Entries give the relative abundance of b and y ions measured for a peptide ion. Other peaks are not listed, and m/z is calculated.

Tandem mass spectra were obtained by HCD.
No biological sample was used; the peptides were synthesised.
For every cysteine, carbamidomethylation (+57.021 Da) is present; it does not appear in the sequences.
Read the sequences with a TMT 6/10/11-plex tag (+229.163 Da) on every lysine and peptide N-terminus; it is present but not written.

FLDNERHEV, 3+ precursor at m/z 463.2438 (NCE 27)
118.086 7 y1
247.129 4 y2
270.648 6 y4^2
335.169 2 y5^2
377.239 10 b1
384.188 6 y3
392.191 39 y6^2
449.704 2 y7^2
490.323 9 b2
502.772 38 b6^2
540.289 7 y4
571.301 100 b7^2
605.350 39 b3
635.823 42 b8^2
669.331 3 y5
719.393 4 b4
783.374 4 y6
848.435 2 b5
898.401 2 y7
1004.536 2 b6

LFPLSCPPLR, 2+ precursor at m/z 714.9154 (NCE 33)
175.119 27 y1
343.254 100 b1
385.256 2 y3
470.258 3 y8^2
482.309 21 y4
490.323 84 b2
543.792 6 y9^2
587.375 3 b3
642.339 5 y5
700.460 10 b4
729.371 11 y6
787.492 9 b5
842.455 5 y7
939.508 85 y8
947.522 23 b6
1044.575 1 b7
1086.576 45 y9
1254.712 5 b9

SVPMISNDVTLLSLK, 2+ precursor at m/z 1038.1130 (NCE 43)
317.202 100 b1
376.276 32 y1
416.271 56 b2
489.360 13 y2
513.323 6 b3
576.392 24 y3
616.377 10 y9^2
644.364 26 b4
689.476 16 y4
757.448 10 b5
802.560 7 y5
844.480 3 b6
903.608 7 y6
958.523 1 b7
1002.676 3 y7
1073.550 9 b8
1172.618 2 b9
1273.666 3 b10
1318.778 4 y10

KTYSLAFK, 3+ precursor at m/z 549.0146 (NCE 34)
262.176 3 y2^2
294.218 23 b1^2
344.742 35 b2^2
376.276 48 y1
426.273 58 b3^2
469.789 93 b4^2
523.344 68 y2
526.331 80 b5^2
561.850 100 b6^2
587.428 6 b1
594.381 65 y3
635.384 22 b7^2
707.465 20 y4
794.497 28 y5
851.539 2 b3
938.571 6 b4
957.561 6 y6
1051.655 4 b5
1058.608 8 y7
1122.692 7 b6

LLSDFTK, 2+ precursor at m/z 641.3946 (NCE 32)
343.254 86 b1
376.276 30 y1
456.338 51 b2
477.323 22 y2
543.370 18 b3
624.392 100 y3
658.397 88 b4
739.419 23 y4
805.466 16 b5
826.451 62 y5
906.513 13 b6
939.535 76 y6

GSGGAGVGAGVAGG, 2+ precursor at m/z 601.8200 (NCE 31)
133.061 7 y2
204.098 21 y3
303.166 2 y4
360.188 3 y5
374.224 1 b2
488.246 6 y7
559.304 13 b5
587.315 1 y8
616.325 42 b6
715.394 48 b7
772.415 26 b8
843.452 24 b9
900.474 100 b10
999.542 16 b11

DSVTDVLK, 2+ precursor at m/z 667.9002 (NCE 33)
345.197 77 b1
376.276 100 y1
432.229 46 b2
489.360 43 y2
531.298 38 b3
588.428 85 y3
632.345 15 b4
703.455 15 y4
747.372 80 b5
804.503 25 y5
846.441 22 b6
903.571 7 y6
959.525 16 b7
990.603 14 y7

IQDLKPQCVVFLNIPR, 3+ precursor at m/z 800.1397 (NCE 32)
175.119 8 y1
272.172 21 y2
343.254 27 b1
385.256 4 y3
471.313 8 b2
499.299 4 y4
528.845 100 b5^2
577.371 5 b6^2
586.340 70 b3
612.383 6 y5
623.342 1 y10^2
641.400 16 b7^2
671.869 9 y11^2
699.424 12 b4
721.416 18 b8^2
759.451 17 y6
770.950 31 b9^2
820.484 35 b10^2
850.498 18 y12^2
858.520 17 y7
894.018 26 b11^2
907.040 97 y13^2
950.560 19 b12^2
957.588 10 y8
964.553 13 y14^2
1007.582 42 b13^2
1028.582 31 y15^2
1056.682 12 b5
1064.124 17 b14^2
1112.650 10 b15^2
1117.619 12 y9
1245.677 4 y10
1342.730 56 y11
1441.824 3 b8

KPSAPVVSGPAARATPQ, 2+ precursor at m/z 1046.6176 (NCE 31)
244.129 9 y2
587.428 100 b1
684.481 2 b2
725.445 3 b11^2
753.407 2 y16^2
760.964 2 b12^2
771.513 4 b3
811.442 4 y8
839.014 8 b13^2
842.550 12 b4
868.464 5 y9
874.533 3 b14^2
925.057 11 b15^2
955.496 5 y10
1054.564 3 y11
1137.740 6 b7
1224.772 3 b8
1250.685 13 y13
1321.722 3 y14
1505.807 55 y16

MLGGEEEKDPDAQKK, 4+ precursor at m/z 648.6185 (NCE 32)
466.818 58 y4^2
572.858 100 y6^2
724.379 92 b9^2
830.419 42 b11^2

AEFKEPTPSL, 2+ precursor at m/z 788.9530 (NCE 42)
132.102 4 y1
219.134 25 y2
301.207 51 b1
316.187 75 y3
417.234 6 y4
430.250 87 b2
514.287 7 y5
532.313 100 b5^2
577.318 43 b3
580.839 43 b6^2
631.363 35 b7^2
723.406 9 b9^2
934.576 14 b4
1000.588 3 y7
1063.619 19 b5
1147.656 4 y8
1160.672 4 b6
1261.719 3 b7
1276.699 2 y9

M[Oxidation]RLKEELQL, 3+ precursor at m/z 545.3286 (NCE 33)
132.102 55 y1
260.160 35 y2
267.157 15 b2^2
502.287 100 y4
566.849 12 b5^2
629.390 53 y8^2
631.371 30 b6^2
687.913 33 b7^2
751.942 33 b8^2

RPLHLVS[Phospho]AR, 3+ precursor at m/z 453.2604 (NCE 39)
175.119 100 y1
193.639 8 b1^2
242.166 4 b2^2
246.156 25 y2
298.708 5 b3^2
367.237 63 b4^2
386.271 7 b1
423.779 40 b5^2
473.313 21 b6^2
483.324 9 b2
596.408 6 b3
733.467 7 b4
846.551 4 b5

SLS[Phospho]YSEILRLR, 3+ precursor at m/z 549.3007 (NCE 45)
175.119 100 y1
222.656 3 y3^2
279.198 10 y4^2
288.203 35 y2
317.202 49 b1
335.740 51 y5^2
400.261 5 y6^2
430.286 45 b2
443.777 7 y7^2
444.304 8 y3
525.309 9 y8^2
557.388 12 y4
799.515 5 y6
886.547 9 y7